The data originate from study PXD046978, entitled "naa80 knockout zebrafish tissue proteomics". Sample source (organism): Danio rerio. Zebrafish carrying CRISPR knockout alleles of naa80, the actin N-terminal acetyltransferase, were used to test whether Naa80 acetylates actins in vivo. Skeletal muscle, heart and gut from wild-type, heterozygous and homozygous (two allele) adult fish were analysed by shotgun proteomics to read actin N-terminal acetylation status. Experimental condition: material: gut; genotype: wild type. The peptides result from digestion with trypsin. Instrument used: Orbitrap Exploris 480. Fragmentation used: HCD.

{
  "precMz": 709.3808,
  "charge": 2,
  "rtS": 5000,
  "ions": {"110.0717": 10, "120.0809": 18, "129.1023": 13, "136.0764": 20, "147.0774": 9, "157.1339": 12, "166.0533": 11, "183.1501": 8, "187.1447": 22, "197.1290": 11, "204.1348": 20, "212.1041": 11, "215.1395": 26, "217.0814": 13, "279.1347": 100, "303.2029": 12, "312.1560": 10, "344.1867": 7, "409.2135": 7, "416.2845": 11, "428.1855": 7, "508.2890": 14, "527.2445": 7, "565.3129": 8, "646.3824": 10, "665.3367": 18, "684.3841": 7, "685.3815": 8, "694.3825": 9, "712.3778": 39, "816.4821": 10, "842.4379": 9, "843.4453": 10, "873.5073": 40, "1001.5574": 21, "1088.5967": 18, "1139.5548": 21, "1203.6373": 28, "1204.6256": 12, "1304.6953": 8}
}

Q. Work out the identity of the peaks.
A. 204.1348 [y2 +GK]; 303.2029 [y3 +V]; 416.2845 [y4 +L]; 646.3824 [y6 +TE]; 816.4821 [y8 +GL]; 873.5073 [y9 +G]; 1001.5574 [y11 +GA]; 1088.5967 [y12 +S]; 1203.6373 [y13 +D]; 1304.6953 [y14 +T]; 215.1395 [b2 +LT]; 129.1023 [y1-H2O]; 197.1290 [b2-H2O]; 312.1560 [b3-H2O]; 527.2445 [b6-H2O]; 187.1447 [a2]

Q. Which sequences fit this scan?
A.
1) LTDSGAGGLTELVGK (99%)